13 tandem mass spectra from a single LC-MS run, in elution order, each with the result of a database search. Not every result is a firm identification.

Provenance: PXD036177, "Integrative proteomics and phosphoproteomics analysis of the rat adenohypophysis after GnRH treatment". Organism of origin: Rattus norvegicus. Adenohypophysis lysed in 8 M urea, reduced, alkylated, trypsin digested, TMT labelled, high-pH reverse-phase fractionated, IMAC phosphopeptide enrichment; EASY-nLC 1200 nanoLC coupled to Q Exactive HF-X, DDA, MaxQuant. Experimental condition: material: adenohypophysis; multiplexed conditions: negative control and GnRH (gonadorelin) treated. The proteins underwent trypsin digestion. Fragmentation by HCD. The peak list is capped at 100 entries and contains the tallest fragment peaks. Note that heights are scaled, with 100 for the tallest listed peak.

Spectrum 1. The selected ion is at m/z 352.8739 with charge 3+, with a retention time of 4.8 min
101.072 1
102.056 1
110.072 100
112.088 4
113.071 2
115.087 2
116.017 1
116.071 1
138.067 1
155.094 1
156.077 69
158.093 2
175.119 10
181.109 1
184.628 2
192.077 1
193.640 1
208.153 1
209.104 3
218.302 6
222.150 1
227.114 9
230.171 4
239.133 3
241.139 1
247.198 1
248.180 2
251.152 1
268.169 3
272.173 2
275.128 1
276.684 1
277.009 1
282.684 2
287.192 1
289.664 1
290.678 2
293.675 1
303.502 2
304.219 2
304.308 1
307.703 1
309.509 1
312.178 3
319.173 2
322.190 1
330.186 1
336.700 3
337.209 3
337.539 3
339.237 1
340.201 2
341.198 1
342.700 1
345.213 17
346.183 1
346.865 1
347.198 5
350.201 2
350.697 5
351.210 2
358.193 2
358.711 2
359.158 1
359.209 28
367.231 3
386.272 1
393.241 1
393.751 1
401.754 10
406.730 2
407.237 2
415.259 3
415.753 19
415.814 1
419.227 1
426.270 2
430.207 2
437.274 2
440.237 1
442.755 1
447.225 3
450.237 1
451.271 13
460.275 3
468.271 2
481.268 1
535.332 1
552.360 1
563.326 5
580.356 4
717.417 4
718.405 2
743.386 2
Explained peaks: 110.072: immonium H; 112.088: immonium R-NH3; 138.067: y_1-H2O; 156.077: y_1; 193.640: b_1 2+; 209.104: y_2-H2O; 222.150: b_2 2+; 227.114: y_2; 230.171: whole tag; 239.133: y_4 2+; 251.152: internal-HL; 275.128: internal-HH; 290.678: b_3 2+; 322.190: y_3-H2O; 340.201: y_3; 346.865: parent-H2O 3+; 347.198: parent-NH3 3+; 350.201: b_4-H2O 2+; 350.697: b_4-NH3 2+; 359.209: b_4 2+; 386.272: b_1; 407.237: b_5-NH3 2+; 415.753: b_5 2+; 426.270: b_2-NH3; 442.755: b_6-NH3 2+; 451.271: b_6 2+; 552.360: a_3; 563.326: b_3-NH3; 580.356: b_3; 717.417: b_4
Proposed sequence: [TMT6plex]-RGHHLAH, probability 95%
Formula: C43[13C]4H74N17[15N]O10; Error: +5.6 ppm; Explained intensity: 67%; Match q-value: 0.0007; Organism: Rattus norvegicus; Measured neutral mass: 1055.600 Da; Cleavage: one end was not made by the enzyme

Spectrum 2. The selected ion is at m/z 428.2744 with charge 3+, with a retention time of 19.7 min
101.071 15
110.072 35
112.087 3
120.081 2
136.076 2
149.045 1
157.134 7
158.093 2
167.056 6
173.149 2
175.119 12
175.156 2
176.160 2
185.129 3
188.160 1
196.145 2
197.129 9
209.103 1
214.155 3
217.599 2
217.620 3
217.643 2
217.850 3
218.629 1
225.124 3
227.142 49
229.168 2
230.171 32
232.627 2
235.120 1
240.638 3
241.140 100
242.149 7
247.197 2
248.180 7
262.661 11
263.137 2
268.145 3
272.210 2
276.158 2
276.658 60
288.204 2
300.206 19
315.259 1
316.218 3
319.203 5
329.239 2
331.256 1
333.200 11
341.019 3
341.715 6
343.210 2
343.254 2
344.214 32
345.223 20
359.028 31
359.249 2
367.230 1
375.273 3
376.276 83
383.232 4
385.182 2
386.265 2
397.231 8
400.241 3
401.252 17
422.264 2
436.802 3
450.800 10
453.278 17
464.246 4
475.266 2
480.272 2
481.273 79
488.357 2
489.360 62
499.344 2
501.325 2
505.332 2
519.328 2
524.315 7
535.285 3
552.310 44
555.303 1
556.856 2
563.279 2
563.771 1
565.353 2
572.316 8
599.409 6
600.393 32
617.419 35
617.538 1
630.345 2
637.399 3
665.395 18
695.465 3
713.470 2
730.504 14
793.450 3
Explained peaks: 101.071: immonium Q; 110.072: immonium H; 157.134: internal-AL-CO; 185.129: internal-AL; 209.103: internal-HA; 214.155: internal-LQ-CO; 230.171: whole tag; 232.627: b_2-NH3 2+; 241.140: b_2 2+; 242.149: internal-LQ; 268.145: b_3-NH3 2+; 276.658: b_3 2+; 316.218: a_1; 333.200: b_4 2+; 344.214: b_1; 359.249: y_1-NH3; 376.276: y_1; 397.231: b_5 2+; 422.264: parent-NH3 3+; 453.278: a_2; 464.246: b_2-NH3; 481.273: b_2; 489.360: y_2; 524.315: a_3; 535.285: b_3-NH3; 552.310: b_3; 599.409: y_3-H2O; 600.393: y_3-NH3; 617.419: y_3; 637.399: a_4; 665.395: b_4; 713.470: y_4-NH3; 730.504: y_4; 793.450: b_5
Proposed sequence: [TMT6plex]-NHALQIK[TMT6plex] isolated at M+1, probability 99%
Formula: C52[13C]8H102N14[15N]2O14; Explained intensity: 70%; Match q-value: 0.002; Organism: Rattus norvegicus; Measured neutral mass: 1281.801 Da (M+1 peak)

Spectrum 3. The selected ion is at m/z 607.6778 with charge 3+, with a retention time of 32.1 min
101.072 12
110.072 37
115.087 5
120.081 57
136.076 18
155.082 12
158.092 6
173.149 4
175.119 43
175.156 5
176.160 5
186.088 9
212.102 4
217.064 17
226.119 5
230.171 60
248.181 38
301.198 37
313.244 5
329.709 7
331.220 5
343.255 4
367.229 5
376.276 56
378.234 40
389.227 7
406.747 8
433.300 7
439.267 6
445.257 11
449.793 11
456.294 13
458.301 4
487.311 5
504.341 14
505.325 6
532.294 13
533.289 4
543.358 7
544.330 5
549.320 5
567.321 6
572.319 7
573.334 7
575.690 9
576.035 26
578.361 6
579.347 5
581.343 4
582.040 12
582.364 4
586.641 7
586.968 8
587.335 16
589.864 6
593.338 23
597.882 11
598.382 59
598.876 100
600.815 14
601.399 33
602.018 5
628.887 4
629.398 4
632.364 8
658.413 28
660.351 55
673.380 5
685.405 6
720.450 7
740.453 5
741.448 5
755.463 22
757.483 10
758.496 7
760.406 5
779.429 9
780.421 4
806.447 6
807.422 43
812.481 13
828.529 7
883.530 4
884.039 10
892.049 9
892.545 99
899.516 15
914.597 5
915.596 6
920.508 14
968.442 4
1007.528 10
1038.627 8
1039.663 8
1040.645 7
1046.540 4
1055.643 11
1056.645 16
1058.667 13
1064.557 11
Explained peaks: 101.072: immonium Q; 120.081: immonium F; 212.102: internal-GPG; 230.171: whole tag; 301.198: y_3 2+; 329.709: y_4 2+; 331.220: b_1; 376.276: y_1; 378.234: y_5 2+; 406.747: y_6 2+; 445.257: b_2; 487.311: y_2-NH3; 504.341: y_2; 532.294: b_3; 658.413: y_4; 660.351: b_4; 755.463: y_5; 779.429: a_5; 807.422: b_5; 812.481: y_6; 899.516: y_7; 920.508: b_6; 1007.528: b_7; 1046.540: b_8-H2O; 1064.557: b_8
Proposed sequence: [TMT6plex]-TNSQFLSGPGPQK[TMT6plex] isolated at M+2, probability 99%
Formula: C75[13C]8H133N19[15N]2O24; Explained intensity: 37%; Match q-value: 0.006; Organism: Rattus norvegicus; Measured neutral mass: 1820.012 Da (M+2 peak)

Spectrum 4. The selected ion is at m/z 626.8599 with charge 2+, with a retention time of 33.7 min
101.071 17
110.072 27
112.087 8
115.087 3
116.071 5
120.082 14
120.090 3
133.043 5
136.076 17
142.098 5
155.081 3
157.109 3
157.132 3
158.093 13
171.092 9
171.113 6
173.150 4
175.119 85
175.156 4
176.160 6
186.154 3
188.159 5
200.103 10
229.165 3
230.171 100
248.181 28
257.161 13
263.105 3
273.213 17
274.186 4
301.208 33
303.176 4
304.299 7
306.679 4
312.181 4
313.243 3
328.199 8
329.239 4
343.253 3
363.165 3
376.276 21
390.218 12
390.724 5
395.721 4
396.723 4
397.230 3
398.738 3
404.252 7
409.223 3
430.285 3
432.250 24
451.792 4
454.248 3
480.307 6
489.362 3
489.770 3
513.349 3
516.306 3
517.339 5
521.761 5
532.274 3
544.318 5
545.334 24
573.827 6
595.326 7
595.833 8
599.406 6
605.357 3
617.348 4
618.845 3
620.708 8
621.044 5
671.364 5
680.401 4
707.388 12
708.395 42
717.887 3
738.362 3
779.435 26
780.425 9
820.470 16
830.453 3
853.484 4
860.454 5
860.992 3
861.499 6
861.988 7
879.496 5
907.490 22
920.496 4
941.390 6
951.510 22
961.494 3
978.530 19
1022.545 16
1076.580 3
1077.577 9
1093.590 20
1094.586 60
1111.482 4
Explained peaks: 101.071: immonium Q; 112.087: immonium R-NH3; 136.076: immonium Y; 157.109: y_1-H2O; 158.093: y_1-NH3; 171.113: internal-AV; 175.119: y_1; 200.103: internal-AQ; 230.171: whole tag; 257.161: y_2-NH3; 273.213: a_1; 274.186: y_2; 301.208: b_1; 328.199: y_3-NH3; 363.165: internal-YAQ; 404.252: a_2; 432.250: b_2; 517.339: a_3; 544.318: y_5; 545.334: b_3; 617.348: parent-H2O 2+; 680.401: a_4; 707.388: y_6; 708.395: b_4; 779.435: b_5; 820.470: y_7; 879.496: a_6; 907.490: b_6; 951.510: y_8; 961.494: b_7-NH3; 978.530: b_7
Proposed sequence: [TMT6plex]-AMLYAQAVR isolated at M+1, probability 99%
Formula: C53[13C]4H95N14[15N]O14S; Explained intensity: 55%; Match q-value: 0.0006; Organism: Rattus norvegicus; Measured neutral mass: 1251.705 Da (M+1 peak)

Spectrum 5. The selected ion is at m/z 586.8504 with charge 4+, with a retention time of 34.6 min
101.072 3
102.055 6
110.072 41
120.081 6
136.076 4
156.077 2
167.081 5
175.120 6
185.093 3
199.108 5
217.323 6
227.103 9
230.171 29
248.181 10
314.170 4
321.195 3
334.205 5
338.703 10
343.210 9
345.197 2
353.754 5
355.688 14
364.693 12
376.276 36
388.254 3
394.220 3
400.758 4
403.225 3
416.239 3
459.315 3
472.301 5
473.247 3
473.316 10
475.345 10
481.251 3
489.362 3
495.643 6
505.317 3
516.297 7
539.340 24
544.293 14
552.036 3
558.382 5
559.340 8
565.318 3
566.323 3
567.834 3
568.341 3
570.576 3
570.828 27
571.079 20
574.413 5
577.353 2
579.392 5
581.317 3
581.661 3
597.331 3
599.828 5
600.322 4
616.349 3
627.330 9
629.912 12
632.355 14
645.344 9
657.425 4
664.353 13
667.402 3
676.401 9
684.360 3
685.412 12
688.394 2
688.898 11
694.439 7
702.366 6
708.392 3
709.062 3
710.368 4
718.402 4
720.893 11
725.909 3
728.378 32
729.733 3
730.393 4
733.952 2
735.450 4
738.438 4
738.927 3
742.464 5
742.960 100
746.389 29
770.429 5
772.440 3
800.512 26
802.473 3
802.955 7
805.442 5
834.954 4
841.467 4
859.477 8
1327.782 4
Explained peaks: 102.055: immonium E; 230.171: whole tag; 345.197: b_1; 376.276: y_1; 400.758: y_5 2+; 416.239: b_2; 475.345: y_2; 495.643: y_9 3+; 516.297: a_4; 544.293: b_4; 574.413: y_3; 579.392: y_6 2+; 627.330: b_5-H2O; 629.912: y_7 2+; 645.344: b_5; 685.412: internal-PETK[TMT6plex]; 694.439: y_8 2+; 728.378: b_6-H2O; 733.952: y_9-H2O 2+; 742.960: y_9 2+; 746.389: b_6; 772.440: b_11 2+; 800.512: y_5; 841.467: b_7-H2O; 859.477: b_7
Proposed sequence: [TMT6plex]-DAGATTIPETK[TMT6plex]PEVVK[TMT6plex] isolated at M+1, probability 99%
Formula: C96[13C]12H182N21[15N]3O32; Explained intensity: 45%; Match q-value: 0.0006; Measured neutral mass: 2343.372 Da (M+1 peak)

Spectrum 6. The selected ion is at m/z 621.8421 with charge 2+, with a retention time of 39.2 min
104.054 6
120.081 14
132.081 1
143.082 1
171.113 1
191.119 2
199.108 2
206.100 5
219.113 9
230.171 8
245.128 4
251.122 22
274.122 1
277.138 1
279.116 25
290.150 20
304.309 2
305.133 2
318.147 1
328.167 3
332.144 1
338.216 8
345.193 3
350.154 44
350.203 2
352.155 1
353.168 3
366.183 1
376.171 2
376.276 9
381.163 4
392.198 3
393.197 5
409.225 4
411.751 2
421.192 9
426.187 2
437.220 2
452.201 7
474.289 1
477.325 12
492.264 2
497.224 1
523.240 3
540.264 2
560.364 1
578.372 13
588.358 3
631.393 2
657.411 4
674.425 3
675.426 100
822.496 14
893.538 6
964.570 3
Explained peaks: 104.054: immonium M; 120.081: immonium F; 143.082: internal-AA; 171.113: internal-PT-CO; 191.119: internal-FA-CO; 199.108: internal-PT; 219.113: internal-FA; 230.171: whole tag; 245.128: internal-FP; 251.122: a_2; 279.116: b_2; 290.150: internal-FAA; 332.144: b_3-H2O; 338.216: y_4 2+; 350.154: b_3; 376.276: y_1; 393.197: a_4; 411.751: y_5 2+; 421.192: b_4; 437.220: internal-FAAF; 477.325: y_2; 560.364: y_3-H2O; 578.372: y_3; 657.411: y_4-H2O; 675.426: y_4; 822.496: y_5; 893.538: y_6; 964.570: y_7
Proposed sequence: MFAAFPTTK[TMT6plex], probability 99%
Formula: C56[13C]4H92N11[15N]O14S; Error: +1.2 ppm; Explained intensity: 84%; Measured neutral mass: 1241.670 Da

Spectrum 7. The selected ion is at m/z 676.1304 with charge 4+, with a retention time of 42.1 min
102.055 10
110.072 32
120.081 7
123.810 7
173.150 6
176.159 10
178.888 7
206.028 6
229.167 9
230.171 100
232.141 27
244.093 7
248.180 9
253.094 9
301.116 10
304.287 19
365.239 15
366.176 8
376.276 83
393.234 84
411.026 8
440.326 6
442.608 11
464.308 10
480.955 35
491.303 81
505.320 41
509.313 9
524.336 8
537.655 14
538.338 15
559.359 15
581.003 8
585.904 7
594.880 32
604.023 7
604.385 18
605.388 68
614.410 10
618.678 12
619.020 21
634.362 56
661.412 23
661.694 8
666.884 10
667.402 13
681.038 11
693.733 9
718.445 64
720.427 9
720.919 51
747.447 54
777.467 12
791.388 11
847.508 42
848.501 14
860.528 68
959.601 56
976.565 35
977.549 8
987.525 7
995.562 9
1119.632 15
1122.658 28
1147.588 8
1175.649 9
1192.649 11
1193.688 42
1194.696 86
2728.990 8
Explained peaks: 102.055: immonium E; 110.072: immonium H; 120.081: immonium F; 230.171: whole tag; 244.093: internal-EGG; 301.116: internal-GEN; 366.176: internal-LHD; 376.276: y_1; 442.608: b_7 3+; 480.955: b_8 3+; 491.303: y_2; 537.655: b_10 3+; 538.338: b_5 2+; 594.880: b_6 2+; 604.385: y_3; 605.388: y_3 13C; 618.678: b_12 3+; 661.412: y_4; 661.694: b_13 3+; 720.919: b_8 2+; 777.467: b_9 2+; 1147.588: y_9
Proposed sequence: [TMT6plex]-K[TMT6plex]FNQVLHDIGENEGGIDK[TMT6plex] isolated at M+1, probability 98%
Formula: C111[13C]12H197N28[15N]3O36; Explained intensity: 38%; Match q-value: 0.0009; Organism: Rattus norvegicus; Measured neutral mass: 2700.492 Da (M+1 peak)

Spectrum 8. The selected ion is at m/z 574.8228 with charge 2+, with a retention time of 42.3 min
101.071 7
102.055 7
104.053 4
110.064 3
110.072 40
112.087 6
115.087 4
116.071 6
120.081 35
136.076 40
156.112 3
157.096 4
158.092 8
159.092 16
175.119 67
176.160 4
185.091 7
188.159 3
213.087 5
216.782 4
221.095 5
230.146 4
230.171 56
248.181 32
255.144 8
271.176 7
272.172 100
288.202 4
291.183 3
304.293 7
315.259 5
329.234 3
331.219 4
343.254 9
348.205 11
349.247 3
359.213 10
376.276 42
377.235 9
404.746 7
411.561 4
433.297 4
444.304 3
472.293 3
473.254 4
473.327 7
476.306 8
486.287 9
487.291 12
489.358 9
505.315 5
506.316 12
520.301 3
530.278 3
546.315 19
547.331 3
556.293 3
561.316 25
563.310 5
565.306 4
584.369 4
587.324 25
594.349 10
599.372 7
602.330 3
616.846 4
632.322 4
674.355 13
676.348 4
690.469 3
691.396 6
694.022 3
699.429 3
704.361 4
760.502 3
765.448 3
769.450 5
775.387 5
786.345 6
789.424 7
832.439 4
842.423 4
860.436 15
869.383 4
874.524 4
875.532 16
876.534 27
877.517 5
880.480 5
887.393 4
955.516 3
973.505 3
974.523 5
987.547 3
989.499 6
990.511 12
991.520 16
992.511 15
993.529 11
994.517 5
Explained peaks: 102.055: immonium E; 112.087: immonium R-NH3; 158.092: y_1-NH3; 159.092: immonium W; 175.119: y_1; 230.171: whole tag; 271.176: y_2-NH3; 288.202: y_2; 331.219: a_1; 359.213: b_1; 444.304: a_2; 472.293: b_2; 561.316: y_4; 565.306: parent-H2O 2+; 587.324: b_3; 674.355: b_4; 676.348: y_5; 789.424: y_6; 832.439: a_5; 842.423: b_5-H2O; 860.436: b_5; 955.516: b_6-H2O; 973.505: b_6
Proposed sequence: [TMT6plex]-ELDSWLR isolated at M+1, probability 98%
Formula: C49[13C]4H83N12[15N]O15; Explained intensity: 29%; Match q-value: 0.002; Organism: Rattus norvegicus; Measured neutral mass: 1147.631 Da (M+1 peak)

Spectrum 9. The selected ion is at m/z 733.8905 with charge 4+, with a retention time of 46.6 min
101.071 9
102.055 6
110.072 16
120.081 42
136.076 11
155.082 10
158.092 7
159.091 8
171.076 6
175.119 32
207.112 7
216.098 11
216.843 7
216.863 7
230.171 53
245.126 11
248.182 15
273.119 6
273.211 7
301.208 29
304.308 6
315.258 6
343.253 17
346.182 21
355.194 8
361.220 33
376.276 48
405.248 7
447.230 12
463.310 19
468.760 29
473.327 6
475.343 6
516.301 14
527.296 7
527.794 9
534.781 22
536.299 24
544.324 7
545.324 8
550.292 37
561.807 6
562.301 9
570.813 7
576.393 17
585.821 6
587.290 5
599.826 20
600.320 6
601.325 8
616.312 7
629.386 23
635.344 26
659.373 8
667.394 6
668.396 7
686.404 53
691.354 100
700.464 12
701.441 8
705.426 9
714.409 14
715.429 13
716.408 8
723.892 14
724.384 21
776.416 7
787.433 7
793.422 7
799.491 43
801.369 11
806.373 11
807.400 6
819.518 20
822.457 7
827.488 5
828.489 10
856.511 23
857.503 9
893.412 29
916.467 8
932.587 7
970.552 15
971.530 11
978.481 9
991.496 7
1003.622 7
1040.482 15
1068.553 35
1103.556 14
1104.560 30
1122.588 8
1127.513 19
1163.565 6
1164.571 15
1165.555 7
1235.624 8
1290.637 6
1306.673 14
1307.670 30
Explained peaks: 101.071: immonium Q; 102.055: immonium E; 120.081: immonium F; 158.092: y_1-NH3; 175.119: y_1; 230.171: whole tag; 273.211: a_1; 301.208: b_1; 534.781: y_11 2+; 545.324: b_3; 616.312: y_6; 659.373: b_4; 787.433: b_5; 916.467: b_6; 1068.553: y_11; 1307.670: y_26-NH3 2+
Proposed sequence: [TMT6plex]-APFNQEGQSTGPPPLIPGLGQQGAQGR isolated at M+1, probability 80%
Measured neutral mass: 2931.533 Da (M+1 peak)

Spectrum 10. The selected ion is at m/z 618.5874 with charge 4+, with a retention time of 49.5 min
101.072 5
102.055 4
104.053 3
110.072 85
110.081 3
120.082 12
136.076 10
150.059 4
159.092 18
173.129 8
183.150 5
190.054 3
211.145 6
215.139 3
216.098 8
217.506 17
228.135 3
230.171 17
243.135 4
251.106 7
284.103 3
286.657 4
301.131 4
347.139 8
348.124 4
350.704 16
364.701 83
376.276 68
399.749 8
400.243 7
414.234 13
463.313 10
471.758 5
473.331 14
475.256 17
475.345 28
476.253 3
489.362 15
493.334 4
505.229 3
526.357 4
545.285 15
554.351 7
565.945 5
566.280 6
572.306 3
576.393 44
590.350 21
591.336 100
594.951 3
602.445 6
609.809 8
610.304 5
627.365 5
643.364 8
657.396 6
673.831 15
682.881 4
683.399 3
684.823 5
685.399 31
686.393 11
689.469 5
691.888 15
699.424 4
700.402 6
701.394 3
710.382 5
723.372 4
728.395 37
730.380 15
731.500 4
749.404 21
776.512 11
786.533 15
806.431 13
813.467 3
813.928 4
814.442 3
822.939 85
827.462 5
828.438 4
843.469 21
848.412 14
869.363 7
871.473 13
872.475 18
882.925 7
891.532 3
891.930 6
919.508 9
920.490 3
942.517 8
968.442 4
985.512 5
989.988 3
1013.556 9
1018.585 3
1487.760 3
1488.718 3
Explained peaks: 101.072: immonium Q; 102.055: immonium E; 110.072: immonium H; 120.082: immonium F; 215.139: internal-LT; 228.135: internal-QV; 230.171: whole tag; 364.701: b_4 2+; 376.276: y_1; 414.234: b_5 2+; 475.345: y_2; 545.285: b_7 2+; 576.393: y_3; 591.336: b_3; 609.809: b_8 2+; 627.365: y_9 2+; 673.831: b_9 2+; 682.881: y_10-H2O 2+; 689.469: y_4; 691.888: y_10 2+; 700.402: a_4; 710.382: b_4-H2O; 723.372: b_10 2+; 728.395: b_4; 749.404: y_11 2+; 776.512: y_5; 813.928: y_12-H2O 2+; 822.939: y_12 2+; 827.462: b_5; 848.412: b_12 2+; 872.475: y_13 2+; 882.925: b_13-H2O 2+; 891.930: b_13 2+; 989.988: b_15-H2O 2+
Proposed sequence: [TMT6plex]-FVDHVFDEQVIDSLTVK[TMT6plex] and a sodium ion in place of a proton (+21.982 Da), position not fixed by the fragments, probability 90%
Organism: Rattus norvegicus; Measured neutral mass: 2470.320 Da

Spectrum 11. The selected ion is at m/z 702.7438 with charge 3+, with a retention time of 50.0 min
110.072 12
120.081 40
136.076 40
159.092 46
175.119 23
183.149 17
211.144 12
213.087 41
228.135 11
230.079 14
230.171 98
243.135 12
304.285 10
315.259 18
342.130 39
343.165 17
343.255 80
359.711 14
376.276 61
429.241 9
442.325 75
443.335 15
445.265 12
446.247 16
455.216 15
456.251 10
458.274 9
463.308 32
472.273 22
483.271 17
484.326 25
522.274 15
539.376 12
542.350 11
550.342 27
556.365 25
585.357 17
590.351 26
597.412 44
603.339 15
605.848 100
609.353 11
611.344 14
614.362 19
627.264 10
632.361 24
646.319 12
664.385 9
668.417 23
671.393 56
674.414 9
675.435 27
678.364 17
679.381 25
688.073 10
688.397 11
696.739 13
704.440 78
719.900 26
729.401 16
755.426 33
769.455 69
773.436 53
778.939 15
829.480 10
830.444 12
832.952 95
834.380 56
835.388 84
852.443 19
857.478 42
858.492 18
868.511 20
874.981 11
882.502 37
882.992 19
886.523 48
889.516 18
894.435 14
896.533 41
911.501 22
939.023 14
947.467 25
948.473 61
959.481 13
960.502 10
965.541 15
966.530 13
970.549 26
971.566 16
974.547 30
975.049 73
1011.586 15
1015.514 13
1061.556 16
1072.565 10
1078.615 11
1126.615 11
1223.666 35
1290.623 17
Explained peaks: none
Proposed sequence: no confident match
Measured neutral mass: 2105.210 Da

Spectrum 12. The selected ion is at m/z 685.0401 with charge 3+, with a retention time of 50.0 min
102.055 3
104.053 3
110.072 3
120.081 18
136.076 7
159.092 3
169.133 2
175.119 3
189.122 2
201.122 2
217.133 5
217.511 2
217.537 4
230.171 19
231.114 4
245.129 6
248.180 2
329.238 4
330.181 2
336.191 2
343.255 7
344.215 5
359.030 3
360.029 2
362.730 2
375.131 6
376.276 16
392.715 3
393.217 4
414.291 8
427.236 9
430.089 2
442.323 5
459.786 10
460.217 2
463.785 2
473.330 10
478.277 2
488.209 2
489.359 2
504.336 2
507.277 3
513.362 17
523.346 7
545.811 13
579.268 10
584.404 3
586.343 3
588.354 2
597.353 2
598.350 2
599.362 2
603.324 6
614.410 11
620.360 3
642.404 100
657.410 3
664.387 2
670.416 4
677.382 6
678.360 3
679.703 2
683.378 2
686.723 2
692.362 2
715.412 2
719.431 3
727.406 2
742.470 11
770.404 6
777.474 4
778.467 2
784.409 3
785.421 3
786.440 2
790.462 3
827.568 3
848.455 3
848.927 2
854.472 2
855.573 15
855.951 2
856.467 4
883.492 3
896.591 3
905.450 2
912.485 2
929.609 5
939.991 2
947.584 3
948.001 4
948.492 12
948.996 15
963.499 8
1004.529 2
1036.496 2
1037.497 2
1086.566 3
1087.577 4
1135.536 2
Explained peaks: 102.055: immonium E; 120.081: immonium F; 136.076: immonium Y; 230.171: whole tag; 344.215: b_1; 376.276: y_1; 507.277: b_2; 523.346: y_2; 545.811: y_7 2+; 603.324: y_8 2+; 620.360: b_3; 670.416: y_3; 719.431: b_4; 896.591: y_5; 963.499: b_6
Proposed sequence: [TMT6plex]-NYIVEDGDIIFFK[TMT6plex] and a sodium ion in place of a proton (+21.982 Da), position not fixed by the fragments, probability 90%
Organism: Rattus norvegicus; Measured neutral mass: 2052.098 Da

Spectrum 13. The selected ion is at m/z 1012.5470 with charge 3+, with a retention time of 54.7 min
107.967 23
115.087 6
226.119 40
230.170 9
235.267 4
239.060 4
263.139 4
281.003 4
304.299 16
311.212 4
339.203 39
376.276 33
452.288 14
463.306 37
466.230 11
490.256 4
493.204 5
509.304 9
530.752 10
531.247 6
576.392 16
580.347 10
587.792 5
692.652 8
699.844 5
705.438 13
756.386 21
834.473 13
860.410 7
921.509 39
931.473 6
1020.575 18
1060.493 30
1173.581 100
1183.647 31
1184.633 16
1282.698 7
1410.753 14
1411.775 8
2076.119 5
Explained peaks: 226.119: internal-PQ; 230.170: whole tag; 263.139: internal-VY; 339.203: internal-LPQ; 376.276: y_1; 452.288: internal-LPQL; 463.306: y_2; 490.256: b_2; 509.304: internal-PQLLG; 576.392: y_3; 580.347: internal-PQLLGA; 705.438: y_4; 834.473: y_5; 860.410: b_6; 921.509: y_6; 1020.575: y_7; 1060.493: b_8; 1173.581: b_9; 1183.647: y_8; 1282.698: y_9; 1410.753: y_11
Proposed sequence: [TMT6plex]-MEAQGNAELPQLLGAVYVSEELSK[TMT6plex] isolated at M+1, probability 99%
Formula: C128[13C]8H222N30[15N]2O43S; Explained intensity: 75%; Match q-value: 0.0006; Organism: Rattus norvegicus; Measured neutral mass: 3034.619 Da (M+1 peak)